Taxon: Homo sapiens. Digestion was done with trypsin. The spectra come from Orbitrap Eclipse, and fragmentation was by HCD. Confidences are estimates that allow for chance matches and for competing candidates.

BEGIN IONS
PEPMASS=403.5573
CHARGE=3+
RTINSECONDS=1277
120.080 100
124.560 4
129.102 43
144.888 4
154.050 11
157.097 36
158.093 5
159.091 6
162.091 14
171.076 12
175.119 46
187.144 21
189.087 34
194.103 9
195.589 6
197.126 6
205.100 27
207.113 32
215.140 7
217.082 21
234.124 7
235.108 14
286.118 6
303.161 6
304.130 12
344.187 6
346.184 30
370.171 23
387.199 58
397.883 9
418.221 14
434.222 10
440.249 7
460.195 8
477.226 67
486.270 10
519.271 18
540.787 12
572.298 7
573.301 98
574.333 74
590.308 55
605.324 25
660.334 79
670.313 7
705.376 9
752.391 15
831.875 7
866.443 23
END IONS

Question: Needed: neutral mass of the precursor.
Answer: Multiplying (m/z − 1.00728) by 3 gives a neutral mass of 1207.650 Da.

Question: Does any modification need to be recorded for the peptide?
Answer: Nope.

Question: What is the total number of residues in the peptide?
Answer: The peptide has 10 residues.

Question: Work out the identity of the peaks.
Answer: 175.119 -> y1+, 346.184 -> y3+, 477.226 -> y4+, 605.324 -> y5+, 303.161 -> y5++, 752.391 -> y6+, 866.443 -> y7+, 540.787 -> y9++, 158.093 -> y1-NH3+, 460.195 -> y4-NH3+, 440.249 -> b4-NH3+, 397.883 -> prec-NH3+++, 120.080 -> immonium F

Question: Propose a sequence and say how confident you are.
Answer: KTLNFKMGNR
Chance of being right: 99%
Other candidates: nothing close